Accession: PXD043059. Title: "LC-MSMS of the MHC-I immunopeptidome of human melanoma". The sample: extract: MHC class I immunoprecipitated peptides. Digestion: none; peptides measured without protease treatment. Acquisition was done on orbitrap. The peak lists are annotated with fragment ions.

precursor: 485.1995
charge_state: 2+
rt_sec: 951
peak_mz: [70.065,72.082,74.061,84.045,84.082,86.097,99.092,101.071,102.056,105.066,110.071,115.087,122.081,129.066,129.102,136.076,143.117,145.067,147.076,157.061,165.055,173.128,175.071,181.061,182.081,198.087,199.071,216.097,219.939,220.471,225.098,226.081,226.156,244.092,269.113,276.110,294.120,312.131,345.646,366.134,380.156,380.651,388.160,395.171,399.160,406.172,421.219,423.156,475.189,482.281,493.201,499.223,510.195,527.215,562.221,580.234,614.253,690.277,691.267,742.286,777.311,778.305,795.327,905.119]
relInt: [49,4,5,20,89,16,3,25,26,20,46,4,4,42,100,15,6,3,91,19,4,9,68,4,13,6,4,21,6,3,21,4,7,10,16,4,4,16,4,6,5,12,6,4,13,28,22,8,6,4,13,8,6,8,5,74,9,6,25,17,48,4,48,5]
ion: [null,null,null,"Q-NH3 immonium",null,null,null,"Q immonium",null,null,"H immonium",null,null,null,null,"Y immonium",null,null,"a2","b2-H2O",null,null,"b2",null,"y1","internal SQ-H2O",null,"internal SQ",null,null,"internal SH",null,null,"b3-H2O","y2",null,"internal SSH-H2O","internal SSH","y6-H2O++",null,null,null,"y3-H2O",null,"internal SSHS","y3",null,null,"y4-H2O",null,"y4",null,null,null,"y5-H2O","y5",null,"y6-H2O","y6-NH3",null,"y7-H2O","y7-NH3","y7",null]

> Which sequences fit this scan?
1. SSSQSSHSY (prob. 0.99)

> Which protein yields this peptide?
Thyroid hormone receptor-associated protein 3 (THRAP3, Q9Y2W1), residues 782 to 790.